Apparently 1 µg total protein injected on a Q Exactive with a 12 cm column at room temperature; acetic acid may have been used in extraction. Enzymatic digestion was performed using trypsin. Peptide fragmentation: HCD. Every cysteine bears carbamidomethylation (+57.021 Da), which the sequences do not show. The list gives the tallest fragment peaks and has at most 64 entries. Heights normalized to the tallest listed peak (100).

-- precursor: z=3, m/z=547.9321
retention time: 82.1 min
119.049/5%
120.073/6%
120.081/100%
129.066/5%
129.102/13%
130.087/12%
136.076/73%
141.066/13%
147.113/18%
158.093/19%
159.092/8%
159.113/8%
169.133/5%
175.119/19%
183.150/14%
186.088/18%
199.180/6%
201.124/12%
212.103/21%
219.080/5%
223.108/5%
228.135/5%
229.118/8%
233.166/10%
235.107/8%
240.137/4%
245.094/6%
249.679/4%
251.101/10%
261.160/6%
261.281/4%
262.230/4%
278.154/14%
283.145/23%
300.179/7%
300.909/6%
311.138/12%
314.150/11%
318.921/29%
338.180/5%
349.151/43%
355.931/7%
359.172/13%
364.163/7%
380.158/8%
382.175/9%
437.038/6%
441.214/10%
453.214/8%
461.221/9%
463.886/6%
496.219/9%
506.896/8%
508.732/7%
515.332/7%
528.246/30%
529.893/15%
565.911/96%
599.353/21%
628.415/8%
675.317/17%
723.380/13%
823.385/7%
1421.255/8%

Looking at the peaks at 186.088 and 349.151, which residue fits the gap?
The residue mass of tyrosine (Y) is 163.063, which matches the gap of 163.063.

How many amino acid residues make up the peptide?
Residues: 13.

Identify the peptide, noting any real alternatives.
NAYFLPNFFSYMK
Assignment confidence: 99%

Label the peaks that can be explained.
120.081	imm F
129.102	y1-H2O
130.087	y1-NH3
136.076	imm Y
147.113	y1
158.093	a2
186.088	b2
278.154	y2
349.151	b3
359.172	internal PNF
382.175	internal AYF
441.214	y3
496.219	b4
508.732	y8-NH3²⁺
528.246	y4
675.317	y5

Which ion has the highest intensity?
The peak at m/z 120.081 is the ion imm F, which here means the immonium ion of phenylalanine.

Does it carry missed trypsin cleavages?
No site was missed.

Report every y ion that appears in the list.
y1, y2, y3, y4 and y5.

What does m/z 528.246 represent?
Peak m/z 528.246 -> y4: the last 4 residues (SYMK), charge 1+.